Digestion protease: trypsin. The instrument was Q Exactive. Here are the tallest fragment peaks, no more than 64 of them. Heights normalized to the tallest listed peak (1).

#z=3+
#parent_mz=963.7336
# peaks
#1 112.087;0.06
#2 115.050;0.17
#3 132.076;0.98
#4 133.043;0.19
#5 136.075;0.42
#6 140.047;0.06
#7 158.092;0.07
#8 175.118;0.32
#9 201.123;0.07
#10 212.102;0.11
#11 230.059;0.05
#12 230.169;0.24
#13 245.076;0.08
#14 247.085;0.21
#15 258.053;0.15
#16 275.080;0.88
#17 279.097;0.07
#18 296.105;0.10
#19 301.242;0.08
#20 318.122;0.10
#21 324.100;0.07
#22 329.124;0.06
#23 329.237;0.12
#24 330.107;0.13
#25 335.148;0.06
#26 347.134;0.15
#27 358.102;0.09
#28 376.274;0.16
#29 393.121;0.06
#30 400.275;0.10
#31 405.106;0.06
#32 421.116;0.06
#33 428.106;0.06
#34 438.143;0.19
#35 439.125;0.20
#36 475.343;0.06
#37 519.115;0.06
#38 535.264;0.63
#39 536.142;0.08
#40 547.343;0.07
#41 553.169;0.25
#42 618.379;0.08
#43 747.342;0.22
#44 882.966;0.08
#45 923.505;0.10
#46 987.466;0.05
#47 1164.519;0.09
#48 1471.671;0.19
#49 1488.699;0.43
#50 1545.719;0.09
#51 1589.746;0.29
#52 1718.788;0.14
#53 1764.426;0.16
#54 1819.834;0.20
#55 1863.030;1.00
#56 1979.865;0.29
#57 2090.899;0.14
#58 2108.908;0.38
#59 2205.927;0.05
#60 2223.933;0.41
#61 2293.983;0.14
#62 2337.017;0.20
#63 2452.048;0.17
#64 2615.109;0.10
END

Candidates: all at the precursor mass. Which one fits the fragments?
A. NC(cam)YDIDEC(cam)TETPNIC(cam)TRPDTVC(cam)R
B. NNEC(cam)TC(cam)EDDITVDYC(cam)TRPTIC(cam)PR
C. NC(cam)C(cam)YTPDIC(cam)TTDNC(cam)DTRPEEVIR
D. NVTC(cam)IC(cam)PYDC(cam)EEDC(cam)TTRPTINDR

Option A.

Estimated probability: 99%
Assigned peaks: 112.09 immonium R-NH3 | 133.04 immonium C(cam) | 136.08 immonium Y | 158.09 y1-NH3 | 175.12 y1 | 201.12 int. TV | 212.10 int. PN | 245.08 int. DE | 247.09 a2 | 258.05 b2-NH3 | 275.08 b2 | 279.10 int. YD | 296.11 int. C(cam)Y-CO | 318.12 y2-NH3 | 324.10 int. C(cam)Y | 335.15 y2 | 405.11 int. DEC(cam) | 421.12 b3-NH3 | 438.14 b3 | 439.13 int. C(cam)YD | 535.26 y4 | 536.14 b4-NH3 | 553.17 b4 | 747.34 y6 | 987.47 y8-NH3 | 1164.52 y9 | 1471.67 y12-NH3 | 1488.70 y12 | 1589.75 y13 | 1718.79 y14 | 1819.83 y15 | 1979.87 y16 | 2090.90 y17-H2O | 2108.91 y17 | 2205.93 y18-H2O | 2223.93 y18 | 2337.02 y19 | 2452.05 y20 | 2615.11 y21